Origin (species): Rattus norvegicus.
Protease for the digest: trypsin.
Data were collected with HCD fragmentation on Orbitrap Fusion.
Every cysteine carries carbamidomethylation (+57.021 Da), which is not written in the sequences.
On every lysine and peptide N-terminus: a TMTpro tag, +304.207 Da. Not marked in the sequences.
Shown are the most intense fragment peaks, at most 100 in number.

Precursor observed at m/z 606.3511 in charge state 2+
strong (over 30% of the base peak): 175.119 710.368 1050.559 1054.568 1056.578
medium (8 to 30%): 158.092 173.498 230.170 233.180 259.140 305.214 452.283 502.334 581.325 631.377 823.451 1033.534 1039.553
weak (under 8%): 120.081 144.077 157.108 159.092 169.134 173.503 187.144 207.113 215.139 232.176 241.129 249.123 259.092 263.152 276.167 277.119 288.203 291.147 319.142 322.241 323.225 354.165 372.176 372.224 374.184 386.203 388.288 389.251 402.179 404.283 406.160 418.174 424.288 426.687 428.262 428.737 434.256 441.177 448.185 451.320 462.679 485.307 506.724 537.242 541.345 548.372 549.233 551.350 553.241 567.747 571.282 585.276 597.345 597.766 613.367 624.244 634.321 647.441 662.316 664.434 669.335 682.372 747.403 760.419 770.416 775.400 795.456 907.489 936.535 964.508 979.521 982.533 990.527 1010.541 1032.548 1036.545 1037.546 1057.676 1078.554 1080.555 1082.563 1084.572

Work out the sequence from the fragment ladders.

Precursor: m/z 606.3511; charge: 2+; neutral mass: 1210.688 Da.

With water plus a proton (19.018) as the starting point, the y ladder from the C-terminus reads:
y1 175.119: +156.101 = R
y2 276.167: +101.048 = T
y3 389.251: +113.084 = L/I
y4 502.334: +113.083 = L/I
y5 631.377: +129.043 = E
y6 760.419: +129.042 = E
Whole peptide (MH+) minus the last y ion: 451.28 = F with the terminal +304.21

b ions in order from the N-terminus, measured from a proton (1.007):
b1 452.283: +451.276 = F with the terminal +304.21
b2 581.325: +129.042 = E
b3 710.368: +129.043 = E
b4 823.451: +113.083 = L/I
b5 936.535: +113.084 = L/I
Final b -> MH+ less water: 257.15 = a gap (could be R + T, in either order)

Assigned peptide FEEILTR, theoretical mass 1210.688 Da. Telling L from I takes more than these masses.

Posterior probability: 99%
Explained peaks: imm(F) (120.081), y1-H2O (157.108), y1-NH3 (158.092), y1 (175.119), y2-NH3 (259.140), y2 (276.167), intact tag (305.214), int EEI-H2O (354.165), int EEI (372.176), y3-NH3 (372.224), y3 (389.251), a1 (424.288), b1 (452.283), y4-NH3 (485.307), y4 (502.334), b2 (581.325), precursor-H2O++ (597.345), y5-H2O (613.367), y5 (631.377), a3 (682.372), b3 (710.368), y6 (760.419), a4 (795.456), b4 (823.451), b5 (936.535)